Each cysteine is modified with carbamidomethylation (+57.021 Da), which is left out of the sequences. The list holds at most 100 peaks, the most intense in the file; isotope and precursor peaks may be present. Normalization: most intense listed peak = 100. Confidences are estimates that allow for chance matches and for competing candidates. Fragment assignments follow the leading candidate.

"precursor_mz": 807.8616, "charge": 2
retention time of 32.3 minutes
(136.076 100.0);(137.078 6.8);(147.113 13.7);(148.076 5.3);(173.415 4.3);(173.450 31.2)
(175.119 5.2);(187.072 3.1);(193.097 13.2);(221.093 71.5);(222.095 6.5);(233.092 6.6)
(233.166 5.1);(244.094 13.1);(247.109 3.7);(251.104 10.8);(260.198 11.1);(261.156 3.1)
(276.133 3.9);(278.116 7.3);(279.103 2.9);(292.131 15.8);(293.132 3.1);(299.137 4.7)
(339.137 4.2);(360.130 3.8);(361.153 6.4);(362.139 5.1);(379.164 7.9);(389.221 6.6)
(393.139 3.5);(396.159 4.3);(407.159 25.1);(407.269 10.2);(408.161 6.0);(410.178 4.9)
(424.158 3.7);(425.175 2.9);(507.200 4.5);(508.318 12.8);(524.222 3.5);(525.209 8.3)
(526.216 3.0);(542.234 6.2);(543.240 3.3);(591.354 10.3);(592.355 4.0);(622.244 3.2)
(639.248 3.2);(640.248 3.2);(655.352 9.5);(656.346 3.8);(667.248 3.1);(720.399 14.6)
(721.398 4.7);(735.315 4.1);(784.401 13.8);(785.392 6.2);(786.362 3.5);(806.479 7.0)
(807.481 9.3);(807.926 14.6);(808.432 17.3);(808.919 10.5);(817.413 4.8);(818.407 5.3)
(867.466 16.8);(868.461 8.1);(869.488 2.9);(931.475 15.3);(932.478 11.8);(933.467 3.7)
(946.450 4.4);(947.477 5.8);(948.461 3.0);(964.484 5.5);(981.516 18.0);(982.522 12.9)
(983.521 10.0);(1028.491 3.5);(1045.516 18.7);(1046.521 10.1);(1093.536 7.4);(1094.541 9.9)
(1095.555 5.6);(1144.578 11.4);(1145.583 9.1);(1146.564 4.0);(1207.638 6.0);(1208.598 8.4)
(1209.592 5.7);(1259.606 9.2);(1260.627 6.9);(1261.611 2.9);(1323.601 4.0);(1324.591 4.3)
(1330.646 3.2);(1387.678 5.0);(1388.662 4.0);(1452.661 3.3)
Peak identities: 147.113 is y1, 260.198 is y2, 407.269 is y3, 508.318 is y4, 655.352 is y5, 784.401 is y6, 931.475 is y7, 1045.516 is y8, 1323.601 is y10, 221.093 is b2, 292.131 is b3, 407.159 is b4, 591.354 is y5-CH4SO, 720.399 is y6-CH4SO, 867.466 is y7-CH4SO, 981.516 is y8-CH4SO, 1028.491 is y8-NH3, 1144.578 is y9-CH4SO, 1259.606 is y10-CH4SO, 1330.646 is y11-CH4SO, 667.248 is b6-NH3, 193.097 is a2, 379.164 is a4, 187.072 is internal-AD, 244.094 is internal-GAD, 278.116 is internal-YN, 396.159 is internal-M[+15.9949]TF, 424.158 is internal-FEM[+15.9949], 525.209 is internal-FEM[+15.9949]T, 136.076 is imm Y, 137.078 is imm Y 13C, 222.095 is b2 13C, 293.132 is b3 13C, 408.161 is b4 13C, 526.216 is internal-FEM[+15.9949]T 13C, 592.355 is y5-CH4SO 13C, 721.398 is y6-CH4SO 13C, 932.478 is y7 13C, 982.522 is y8-CH4SO 13C, 983.521 is y8-CH4SO 13C2, 1046.521 is y8 13C, 1145.583 is y9-CH4SO 13C
First choice: YGADYNFEM[+15.9949]TFLK
Probability: 99%
PTMs: oxidation on M9 | Bonds covered: 11 of 12 | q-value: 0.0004 | From protein: 2-hydroxyacid dehydrogenase (FN0511, Q8RG11) | Location: 22-34 | Observed mass: 1613.709 Da

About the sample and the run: The sample material stems from Fusobacterium nucleatum subsp. nucleatum ATCC 23726. Sample conditions: strain: ATCC 23726. Enzymatic digestion was performed using trypsin. MS/MS on Orbitrap Fusion, fragmentation by HCD.